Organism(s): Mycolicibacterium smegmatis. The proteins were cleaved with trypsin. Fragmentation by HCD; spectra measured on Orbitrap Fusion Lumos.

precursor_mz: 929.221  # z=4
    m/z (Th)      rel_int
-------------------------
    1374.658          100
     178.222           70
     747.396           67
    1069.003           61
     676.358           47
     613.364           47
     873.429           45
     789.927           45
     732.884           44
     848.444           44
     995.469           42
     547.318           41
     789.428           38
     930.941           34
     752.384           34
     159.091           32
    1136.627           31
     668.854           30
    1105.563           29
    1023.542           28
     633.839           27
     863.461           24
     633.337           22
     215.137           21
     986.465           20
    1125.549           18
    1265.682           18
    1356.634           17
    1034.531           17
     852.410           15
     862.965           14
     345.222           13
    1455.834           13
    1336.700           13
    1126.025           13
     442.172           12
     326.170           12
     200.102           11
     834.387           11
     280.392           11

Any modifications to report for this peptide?
Yes, the peptide has deamidation on N17.

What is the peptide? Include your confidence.
LTELRPPTDLEAQLFEN[Deamidated]GWKPGDAWTAETTLGR
Estimated confidence: secure, 98%

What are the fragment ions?
y3 = 345.22 | y5 = 547.32 | y6 = 676.36 | y7 = 747.40 | y8 = 848.44 | y9 = 1034.53 | y10 = 1105.56 | y13 = 1374.66 | y16++ = 873.43 | y17++ = 930.94 | y18++ = 995.47 | y19++ = 1069.00 | y20++ = 1125.55 | b2 = 215.14 | b5 = 613.36 | b9 = 1023.54 | b10 = 1136.63 | b11 = 1265.68 | b11++ = 633.34 | b12 = 1336.70 | b12++ = 668.85 | b13++ = 732.88 | b14++ = 789.43 | b15++ = 862.97 | y13-H2O = 1356.63 | y18-H2O++ = 986.47 | b3-H2O = 326.17 | internal AQ = 200.10 | immonium W = 159.09 | b11++ 13C = 633.84 | b14++ 13C = 789.93 | b15++ 13C = 863.46